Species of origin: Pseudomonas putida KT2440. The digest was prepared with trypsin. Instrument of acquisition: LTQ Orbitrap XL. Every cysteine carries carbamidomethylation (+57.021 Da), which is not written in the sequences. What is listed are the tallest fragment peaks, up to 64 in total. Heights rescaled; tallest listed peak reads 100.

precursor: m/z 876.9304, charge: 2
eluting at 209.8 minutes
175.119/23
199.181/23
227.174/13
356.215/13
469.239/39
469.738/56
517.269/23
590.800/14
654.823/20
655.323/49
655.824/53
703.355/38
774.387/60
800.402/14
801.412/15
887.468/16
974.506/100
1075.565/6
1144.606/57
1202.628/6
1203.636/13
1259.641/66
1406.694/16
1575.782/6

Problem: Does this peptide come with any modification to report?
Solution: Nope.

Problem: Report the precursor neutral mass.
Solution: 1751.846 Da, where the mass equals 2 times (m/z − 1.00728).

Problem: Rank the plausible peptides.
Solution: GTSTFDGLSLAWAAAER
Posterior probability: 0.99

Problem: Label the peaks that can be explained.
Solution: 175.119 = y1, 517.269 = y5, 703.355 = y6, 774.387 = y7, 887.468 = y8, 974.506 = y9, 1144.606 = y11, 1259.641 = y12, 1406.694 = y13

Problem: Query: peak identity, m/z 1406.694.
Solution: The ion observed at m/z 1406.694 is y13. It represents the last 13 residues (FDGLSLAWAAAER), charge 1+.

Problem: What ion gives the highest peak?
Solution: At m/z 974.506 the ion is y9, which denotes the last 9 residues (SLAWAAAER), charge 1+.